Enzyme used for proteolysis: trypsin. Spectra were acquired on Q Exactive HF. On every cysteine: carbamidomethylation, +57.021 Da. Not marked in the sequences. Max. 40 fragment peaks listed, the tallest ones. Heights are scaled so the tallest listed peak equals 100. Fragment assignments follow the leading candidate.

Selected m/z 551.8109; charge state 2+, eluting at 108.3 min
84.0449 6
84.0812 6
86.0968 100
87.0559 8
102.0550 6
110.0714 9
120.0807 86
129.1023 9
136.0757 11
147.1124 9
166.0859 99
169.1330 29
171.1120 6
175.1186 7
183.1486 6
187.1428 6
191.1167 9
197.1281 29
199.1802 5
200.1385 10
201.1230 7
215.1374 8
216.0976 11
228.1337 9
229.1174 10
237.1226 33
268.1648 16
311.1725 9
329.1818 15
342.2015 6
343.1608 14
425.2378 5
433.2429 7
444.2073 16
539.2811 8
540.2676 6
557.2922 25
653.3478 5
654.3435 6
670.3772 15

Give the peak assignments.
86.0968 (Imm-L/I); 87.0559 (Imm-N); 120.0807 (Imm-F); 166.0859 (y1); 171.1120 (internal VA); 187.1428 (a2); 197.1281 (b2-H2O); 200.1385 (internal NI-CO); 201.1230 (internal ID-CO); 215.1374 (b2); 216.0976 (internal TN); 228.1337 (internal NI); 229.1174 (internal ID); 237.1226 (y2); 268.1648 (internal PVA); 311.1725 (b3-H2O); 329.1818 (b3); 342.2015 (internal IDI); 343.1608 (internal NID); 425.2378 (b4-NH3); 433.2429 (y4); 444.2073 (internal TNID); 539.2811 (b5-H2O); 540.2676 (b5-NH3); 557.2922 (b5); 653.3478 (b6-NH3); 670.3772 (b6)

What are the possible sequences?
ITNIDIPVAF
Est. probability: 99%

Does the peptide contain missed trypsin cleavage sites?
None.